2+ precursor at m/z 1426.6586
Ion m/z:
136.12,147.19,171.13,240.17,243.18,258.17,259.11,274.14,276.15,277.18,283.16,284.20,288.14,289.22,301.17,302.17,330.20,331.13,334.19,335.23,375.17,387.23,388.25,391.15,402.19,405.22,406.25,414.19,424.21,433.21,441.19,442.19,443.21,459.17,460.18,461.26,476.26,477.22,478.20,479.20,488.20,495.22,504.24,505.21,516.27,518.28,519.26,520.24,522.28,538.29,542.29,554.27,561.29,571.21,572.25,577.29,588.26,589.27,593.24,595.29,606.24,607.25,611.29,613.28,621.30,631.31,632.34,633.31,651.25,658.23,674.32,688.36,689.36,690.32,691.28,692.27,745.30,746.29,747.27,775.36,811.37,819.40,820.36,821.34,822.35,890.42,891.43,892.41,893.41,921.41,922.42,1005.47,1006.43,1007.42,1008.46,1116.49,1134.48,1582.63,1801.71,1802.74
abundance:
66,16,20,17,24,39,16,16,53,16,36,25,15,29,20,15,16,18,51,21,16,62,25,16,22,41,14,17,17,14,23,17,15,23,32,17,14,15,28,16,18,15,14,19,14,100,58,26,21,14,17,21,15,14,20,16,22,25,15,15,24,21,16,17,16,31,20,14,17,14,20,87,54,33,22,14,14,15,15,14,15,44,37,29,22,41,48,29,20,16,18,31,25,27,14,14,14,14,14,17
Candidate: VAYFGTGDQIGYADNFQDAMGILEEK 99%
Mods: none
Formula: C127H186N30O43S
Precursor mass error: +0.6 ppm
Explained intensity: 32%
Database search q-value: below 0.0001
Source protein: Flavodoxin (fld, O52659)
Location: 85-110
Observed mass: 2851.303 Da
Order not fixed by the main ion series: V1-A2, F4-G5, T6-D8, Q9-Q17
Labelled peaks: 518.28: y4, 688.36: y6, 136.12: Imm-Y, 276.15: y2, 334.19: b3, 819.40: y7, 890.42: y8, 405.22: y3, 258.17: y2-18, 1005.47: y9, 631.31: y5, 1006.43: y9 isotope, 171.13: b2, 922.42: b9-17, 613.28: y5-18, 147.19: y1, 921.41: b9-18, 621.30: b6-18, 611.29: a6, 811.37: b8, 406.25: y3 isotope, 538.29: b5, 1116.49: y10-17

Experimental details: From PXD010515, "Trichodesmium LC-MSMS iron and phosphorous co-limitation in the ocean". The sample is from Trichodesmium erythraeum IMS101. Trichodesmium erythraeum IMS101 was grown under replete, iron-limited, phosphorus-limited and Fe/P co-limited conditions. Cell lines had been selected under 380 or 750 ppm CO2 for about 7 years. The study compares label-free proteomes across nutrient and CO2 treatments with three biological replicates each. Recorded for this sample: strain: IMS101. Protein cleavage by trypsin. Which instrument? Orbitrap Fusion. Expect fragment mass errors of up to 0.5 m/z.